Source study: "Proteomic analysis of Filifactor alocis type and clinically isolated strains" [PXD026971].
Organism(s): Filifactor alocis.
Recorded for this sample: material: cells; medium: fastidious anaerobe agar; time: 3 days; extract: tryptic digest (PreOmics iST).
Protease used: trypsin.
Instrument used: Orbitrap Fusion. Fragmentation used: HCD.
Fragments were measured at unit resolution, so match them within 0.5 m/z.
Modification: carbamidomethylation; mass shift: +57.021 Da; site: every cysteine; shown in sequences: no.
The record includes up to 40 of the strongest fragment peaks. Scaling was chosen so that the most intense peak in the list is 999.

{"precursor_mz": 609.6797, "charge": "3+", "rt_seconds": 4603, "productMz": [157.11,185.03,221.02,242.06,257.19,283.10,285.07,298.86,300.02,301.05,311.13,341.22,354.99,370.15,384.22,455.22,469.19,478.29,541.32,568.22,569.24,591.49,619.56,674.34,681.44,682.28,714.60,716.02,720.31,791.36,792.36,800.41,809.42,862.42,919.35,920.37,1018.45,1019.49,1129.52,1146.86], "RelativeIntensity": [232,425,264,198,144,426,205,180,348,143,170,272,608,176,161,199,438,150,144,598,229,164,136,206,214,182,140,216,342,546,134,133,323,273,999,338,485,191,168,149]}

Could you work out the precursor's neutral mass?
1826.017 Da, calculated as (m/z − 1.00728) × 3.

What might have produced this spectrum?
LAGGVAVIQVGAATETELK (confidence 99%)

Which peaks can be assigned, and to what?
720.31,y6
791.36,y7
862.42,y8
919.35,y9
1018.45,y10
185.03,b2
242.06,b3
469.19,b6
568.22,b7
681.44,b8
341.22,b8(2+)
809.42,b9
455.22,b10(2+)
1129.52,y11-NH3
157.11,a2
370.15,a5
569.24,b7 iso1
792.36,y7 iso1
920.37,y9 iso1
1019.49,y10 iso1

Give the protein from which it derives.
Chaperonin GroEL (groEL, D6GT67), residues 370 to 388.

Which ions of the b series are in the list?
b2, b3, b6, b7, b8, b9 and b10.